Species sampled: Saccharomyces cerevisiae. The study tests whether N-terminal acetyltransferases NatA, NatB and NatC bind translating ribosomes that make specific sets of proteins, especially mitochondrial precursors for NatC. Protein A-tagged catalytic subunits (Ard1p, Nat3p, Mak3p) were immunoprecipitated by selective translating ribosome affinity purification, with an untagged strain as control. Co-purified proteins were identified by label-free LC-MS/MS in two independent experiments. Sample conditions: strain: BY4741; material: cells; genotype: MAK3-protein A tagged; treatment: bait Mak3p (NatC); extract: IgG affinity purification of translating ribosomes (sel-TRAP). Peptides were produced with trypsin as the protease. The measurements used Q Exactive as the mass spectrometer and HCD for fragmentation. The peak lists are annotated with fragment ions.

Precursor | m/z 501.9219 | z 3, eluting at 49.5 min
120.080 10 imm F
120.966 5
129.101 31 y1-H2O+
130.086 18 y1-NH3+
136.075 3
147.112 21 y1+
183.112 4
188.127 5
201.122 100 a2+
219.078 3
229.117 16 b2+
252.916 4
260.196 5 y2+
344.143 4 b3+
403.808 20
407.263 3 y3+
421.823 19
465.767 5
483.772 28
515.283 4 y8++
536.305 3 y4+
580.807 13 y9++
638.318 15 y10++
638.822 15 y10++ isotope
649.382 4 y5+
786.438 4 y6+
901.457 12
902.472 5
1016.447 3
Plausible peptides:
1. DLDMKDHLEFLK (prob. 0.99)
Mods: none; Precursor error: -0.0 ppm; Cleavages seen: 9 of 11; Protein match: 5'-3' exoribonuclease 1 (XRN1, P22147); Residues: 423-434; Stretches of unproven order: D1-L2, K5-D6